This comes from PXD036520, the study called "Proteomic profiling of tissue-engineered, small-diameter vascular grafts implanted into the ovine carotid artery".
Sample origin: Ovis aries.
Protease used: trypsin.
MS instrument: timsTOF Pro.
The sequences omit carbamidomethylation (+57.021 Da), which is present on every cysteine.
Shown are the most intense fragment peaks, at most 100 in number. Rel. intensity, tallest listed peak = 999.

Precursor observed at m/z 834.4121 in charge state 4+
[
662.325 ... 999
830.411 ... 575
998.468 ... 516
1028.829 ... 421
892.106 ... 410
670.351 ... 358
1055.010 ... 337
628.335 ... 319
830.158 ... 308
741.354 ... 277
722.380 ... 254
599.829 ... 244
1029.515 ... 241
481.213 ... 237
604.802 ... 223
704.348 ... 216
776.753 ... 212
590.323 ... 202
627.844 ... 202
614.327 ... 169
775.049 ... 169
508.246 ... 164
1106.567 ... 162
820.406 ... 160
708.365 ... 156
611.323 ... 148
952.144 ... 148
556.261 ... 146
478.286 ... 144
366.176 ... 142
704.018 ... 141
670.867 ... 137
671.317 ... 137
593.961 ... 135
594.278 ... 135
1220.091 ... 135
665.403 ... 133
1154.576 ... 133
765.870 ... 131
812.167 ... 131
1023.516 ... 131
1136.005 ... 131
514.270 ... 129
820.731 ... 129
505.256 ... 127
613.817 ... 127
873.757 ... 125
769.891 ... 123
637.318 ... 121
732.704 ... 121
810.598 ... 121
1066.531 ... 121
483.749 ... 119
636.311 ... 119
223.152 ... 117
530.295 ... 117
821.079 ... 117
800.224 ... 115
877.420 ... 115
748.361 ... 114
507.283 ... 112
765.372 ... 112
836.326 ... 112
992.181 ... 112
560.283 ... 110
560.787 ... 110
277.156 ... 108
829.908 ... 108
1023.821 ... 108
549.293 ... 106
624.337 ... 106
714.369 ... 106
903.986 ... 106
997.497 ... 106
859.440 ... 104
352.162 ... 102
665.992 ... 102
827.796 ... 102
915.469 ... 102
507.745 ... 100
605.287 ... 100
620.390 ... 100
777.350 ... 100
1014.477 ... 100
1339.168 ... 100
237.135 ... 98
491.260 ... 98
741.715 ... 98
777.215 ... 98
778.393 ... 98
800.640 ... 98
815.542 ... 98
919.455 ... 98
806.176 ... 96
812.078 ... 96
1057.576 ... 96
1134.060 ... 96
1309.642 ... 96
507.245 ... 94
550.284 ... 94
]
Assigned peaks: 223.152 (a2) | 352.162 (int HVD) | 366.176 (b3) | 481.213 (b4) | 505.256 (b9-H2O++) | 507.245 (y8++) | 507.745 (y8++ iso1) | 514.270 (b9++) | 556.261 (y13+++) | 593.961 (y14+++) | 594.278 (b5) | 604.802 (b11-H2O++) | 605.287 (b11-NH3++) | 613.817 (b11++) | 627.844 (y10++) | 662.325 (y5) | 665.992 (y16+++) | 670.351 (b12++) | 722.380 (b6) | 765.372 (y12++) | 765.870 (y12++ iso1) | 769.891 (b14-NH3++) | 777.350 (y6) | 778.393 (b14++) | 820.406 (b21+++) | 829.908 (parent-H2O++++) | 830.158 (parent-NH3++++) | 830.411 (parent-NH3++++ iso1) | 952.144 (y24+++) | 998.468 (y16++) | 1028.829 (y26+++) | 1055.010 (y17++) | 1066.531 (y27+++) | 1154.576 (y19++)
Peptide: HLDDLKGTFAQLSELHCDKLHVDPENFR (0.99)
Modified residues: only the fixed ones; Chemical formula: C146H224N42O46S; Intensity explained: 45%; Observed mass: 3333.619 Da